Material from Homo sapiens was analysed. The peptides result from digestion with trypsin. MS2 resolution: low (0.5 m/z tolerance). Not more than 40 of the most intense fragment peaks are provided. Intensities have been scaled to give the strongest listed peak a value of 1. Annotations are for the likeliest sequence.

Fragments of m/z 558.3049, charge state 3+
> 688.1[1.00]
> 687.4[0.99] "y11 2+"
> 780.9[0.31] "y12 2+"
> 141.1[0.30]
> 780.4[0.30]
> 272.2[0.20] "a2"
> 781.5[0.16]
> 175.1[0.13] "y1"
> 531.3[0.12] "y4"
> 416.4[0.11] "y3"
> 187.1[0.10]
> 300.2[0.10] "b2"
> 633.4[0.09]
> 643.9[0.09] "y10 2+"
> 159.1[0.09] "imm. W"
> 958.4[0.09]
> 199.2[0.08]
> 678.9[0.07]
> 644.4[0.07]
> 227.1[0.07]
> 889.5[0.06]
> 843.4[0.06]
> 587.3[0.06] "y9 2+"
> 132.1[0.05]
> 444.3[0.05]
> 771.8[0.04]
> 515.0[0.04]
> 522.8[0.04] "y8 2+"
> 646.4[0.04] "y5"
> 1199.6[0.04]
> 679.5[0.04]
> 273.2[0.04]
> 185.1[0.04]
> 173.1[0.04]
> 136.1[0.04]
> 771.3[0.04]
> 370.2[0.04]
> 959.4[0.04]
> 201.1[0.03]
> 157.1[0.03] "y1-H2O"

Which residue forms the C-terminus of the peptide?
Arginine (R)

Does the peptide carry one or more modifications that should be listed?
Nope.

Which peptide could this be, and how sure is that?
LWSLERELDDLKR
How sure: almost certain
Other candidates: n/a